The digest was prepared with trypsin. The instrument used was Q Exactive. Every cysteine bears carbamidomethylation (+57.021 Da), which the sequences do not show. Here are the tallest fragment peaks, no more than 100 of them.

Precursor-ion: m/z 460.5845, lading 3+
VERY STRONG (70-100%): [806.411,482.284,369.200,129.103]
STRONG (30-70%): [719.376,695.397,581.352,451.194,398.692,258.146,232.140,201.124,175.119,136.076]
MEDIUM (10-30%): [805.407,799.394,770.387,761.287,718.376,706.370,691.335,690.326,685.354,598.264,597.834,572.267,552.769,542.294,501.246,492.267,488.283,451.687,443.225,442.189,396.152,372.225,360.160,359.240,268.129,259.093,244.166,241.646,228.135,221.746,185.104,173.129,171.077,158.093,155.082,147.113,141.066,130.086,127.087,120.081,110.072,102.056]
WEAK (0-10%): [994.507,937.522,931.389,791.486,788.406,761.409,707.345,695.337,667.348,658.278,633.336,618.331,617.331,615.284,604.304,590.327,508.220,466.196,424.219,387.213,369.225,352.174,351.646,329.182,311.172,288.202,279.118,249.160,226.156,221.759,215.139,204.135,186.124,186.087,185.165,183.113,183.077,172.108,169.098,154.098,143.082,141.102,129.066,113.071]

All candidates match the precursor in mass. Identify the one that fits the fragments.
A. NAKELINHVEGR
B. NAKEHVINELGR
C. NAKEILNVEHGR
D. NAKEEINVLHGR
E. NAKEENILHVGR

D, NAKEEINVLHGR.

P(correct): 99%
Ions assigned:
369.200 y3
482.284 y4
232.140 y2
175.119 y1
581.352 y5
695.397 y6
110.072 immonium H
185.104 y3 2+
572.267 b5
158.093 a2
799.394 b7
685.354 b6
597.834 y10 2+
443.225 b4
102.056 immonium E
241.646 y4 2+
329.182 internal AKE
352.174 y3-NH3
186.087 b2
667.348 b6-H2O
311.172 internal AKE-H2O
937.522 y8